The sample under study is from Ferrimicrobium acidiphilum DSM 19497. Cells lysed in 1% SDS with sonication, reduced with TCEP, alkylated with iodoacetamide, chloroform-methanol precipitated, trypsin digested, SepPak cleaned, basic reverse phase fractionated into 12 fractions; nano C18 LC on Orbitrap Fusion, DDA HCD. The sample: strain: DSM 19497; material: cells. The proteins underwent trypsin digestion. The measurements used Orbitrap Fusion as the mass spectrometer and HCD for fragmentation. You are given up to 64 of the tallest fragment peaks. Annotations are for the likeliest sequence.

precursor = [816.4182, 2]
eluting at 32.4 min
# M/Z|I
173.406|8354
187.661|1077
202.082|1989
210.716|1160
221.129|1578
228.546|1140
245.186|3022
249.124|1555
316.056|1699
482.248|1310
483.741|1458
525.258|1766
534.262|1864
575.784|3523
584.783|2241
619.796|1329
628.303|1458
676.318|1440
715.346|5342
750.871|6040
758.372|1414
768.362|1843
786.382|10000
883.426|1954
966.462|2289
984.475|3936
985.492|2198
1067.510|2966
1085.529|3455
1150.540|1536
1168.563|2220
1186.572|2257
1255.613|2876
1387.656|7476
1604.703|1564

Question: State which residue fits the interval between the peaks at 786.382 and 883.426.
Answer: Spacing 97.044 -> proline (P), residue mass 97.053.

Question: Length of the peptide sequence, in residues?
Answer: A total of 15 residues.

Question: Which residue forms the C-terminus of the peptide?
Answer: It is leucine or isoleucine (L/I).

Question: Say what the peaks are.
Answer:
245.19,y2 +LL
249.12,b2 +TF
715.35,b6
786.38,b7 +A
883.43,b8 +P
984.48,b9 +T
1085.53,b10 +T
1186.57,b11 +T
1387.66,b13 +SN
750.87,b14^2 +L
768.36,b7-H2O
966.46,b9-H2O
483.74,b9-H2O^2
1067.51,b10-H2O
534.26,b10-H2O^2
1168.56,b11-H2O
584.78,b11-H2O^2
1255.61,b12-H2O
628.30,b12-H2O^2
221.13,a2
202.08,internal-SN

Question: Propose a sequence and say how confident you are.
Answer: TFITHDAPTTTSNLL (prob. 99%)

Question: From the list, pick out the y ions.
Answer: y2.